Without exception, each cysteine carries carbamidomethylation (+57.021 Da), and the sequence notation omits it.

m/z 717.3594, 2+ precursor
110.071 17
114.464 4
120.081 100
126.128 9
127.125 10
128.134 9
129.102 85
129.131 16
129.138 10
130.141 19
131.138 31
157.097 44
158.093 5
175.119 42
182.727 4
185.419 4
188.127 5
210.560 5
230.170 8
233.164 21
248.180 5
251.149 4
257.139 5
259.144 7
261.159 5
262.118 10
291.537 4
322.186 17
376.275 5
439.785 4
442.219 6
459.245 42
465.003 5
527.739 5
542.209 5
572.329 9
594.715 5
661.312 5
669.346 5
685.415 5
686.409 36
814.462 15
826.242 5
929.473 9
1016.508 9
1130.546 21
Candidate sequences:
* [+43.0058]-IFNSDELIHFR - very strong, 99%
Modifications: carbamylation on the N-terminus
Precursor error: -3.9 ppm
Bonds covered: 10 of 10
Organism: Homo sapiens
Ion assignments: immonium H at 110.07, immonium F at 120.08, a1 at 129.10, b1 at 157.10, y1-NH3 at 158.09, y1 at 175.12, internal IH at 251.15, internal FN at 262.12, y2 at 322.19, y3-NH3 at 442.22, y3 at 459.25, y4 at 572.33, y5 at 685.42, y6 at 814.46, y7 at 929.47, y8 at 1016.51, y9 at 1130.55

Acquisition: Sample: Homo sapiens. Experimental condition: strain: U1810; material: lung cancer cell line cells; time: 32 h after transfection; method: TMT-10plex, HiRIEF, Q Exactive. For digestion, trypsin was used. The data were collected using HCD fragmentation.